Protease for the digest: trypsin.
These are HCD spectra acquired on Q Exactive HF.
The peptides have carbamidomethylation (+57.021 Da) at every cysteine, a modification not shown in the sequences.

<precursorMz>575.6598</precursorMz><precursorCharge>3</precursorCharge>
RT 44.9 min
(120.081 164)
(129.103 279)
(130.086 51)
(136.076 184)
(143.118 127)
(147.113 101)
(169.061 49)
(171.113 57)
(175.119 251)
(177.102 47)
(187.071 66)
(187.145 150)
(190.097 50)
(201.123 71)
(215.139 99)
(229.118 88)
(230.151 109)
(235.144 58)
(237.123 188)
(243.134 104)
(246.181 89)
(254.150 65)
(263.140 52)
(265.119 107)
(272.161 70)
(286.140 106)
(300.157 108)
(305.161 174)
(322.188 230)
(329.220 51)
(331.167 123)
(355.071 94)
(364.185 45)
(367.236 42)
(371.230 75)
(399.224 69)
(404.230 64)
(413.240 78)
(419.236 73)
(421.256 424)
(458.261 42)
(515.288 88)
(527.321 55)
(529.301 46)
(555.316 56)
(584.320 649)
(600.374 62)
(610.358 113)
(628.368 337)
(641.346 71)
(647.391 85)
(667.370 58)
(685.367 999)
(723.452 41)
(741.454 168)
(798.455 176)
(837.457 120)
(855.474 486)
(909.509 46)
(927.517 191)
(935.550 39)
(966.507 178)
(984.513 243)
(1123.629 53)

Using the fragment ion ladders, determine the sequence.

The precursor is at m/z 575.6598, its charge is 3+, and its neutral mass is 1723.958 Da.

The y series goes from the C-terminus, and its starting value is water plus a proton (19.018):
y1 175.119: +156.101 = R
y2 322.188: +147.069 = F
y3 421.256: +99.068 = V
y4 584.320: +163.064 = Y
y5 685.367: +101.047 = T
y6 798.455: +113.088 = L/I
y7 855.474: +57.019 = G
y8 984.513: +129.039 = E
Last y ion to whole peptide (MH+): 740.45 = a gap, not read here

b ladder from the N-terminus, baseline proton = 1.007:
b2 230.151: +229.144 = a gap consistent with K + T
b3 329.220: +99.069 = V
b4 458.261: +129.041 = E
b5 515.288: +57.027 = G
b6 628.368: +113.080 = L/I
b7 741.454: +113.086 = L/I
b(n) 927.517: +186.063 = a gap consistent with W, or A + D, or E + G

These singly charged ions give only part of the sequence: [gap 229.144]VEGLLEGLTYVFR. Any L could be I.

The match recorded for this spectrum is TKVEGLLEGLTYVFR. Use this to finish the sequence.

The gap of 229.144 is TK, calculated 229.143.
Its calculated mass is 1723.951 Da, and the precursor gives 1723.958.

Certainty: secure
Peaks accounted for: 175.119 y1 +R | 322.188 y2 +F | 421.256 y3 +V | 584.320 y4 +Y | 685.367 y5 +T | 798.455 y6 +L | 855.474 y7 +G | 984.513 y8 +E | 230.151 b2 +TK | 329.220 b3 +V | 458.261 b4 +E | 515.288 b5 +G | 628.368 b6 +L | 741.454 b7 +L | 371.230 b7 2+ | 927.517 b9 +EG | 305.161 y2-NH3 | 404.230 y3-NH3 | 837.457 y7-H2O | 419.236 y7-H2O 2+ | 966.507 y8-H2O | 610.358 b6-H2O | 909.509 b9-H2O | 1123.629 b11-H2O | 600.374 a6 | 143.118 int GL-CO | 169.061 int EG-H2O | 171.113 int GL | 187.071 int EG | 187.145 int LT-CO | 201.123 int VE-CO | 215.139 int LT | 229.118 int VE | 235.144 int YV-CO | 237.123 int TY-CO | 243.134 int LE | 254.150 int GLT-H2O | 263.140 int YV | 265.119 int TY | 272.161 int GLT | 286.140 int VEG | 300.157 int EGL | 364.185 int TYV | 399.224 int VEGL | 413.240 int EGLL | 120.081 imm(F) | 136.076 imm(Y)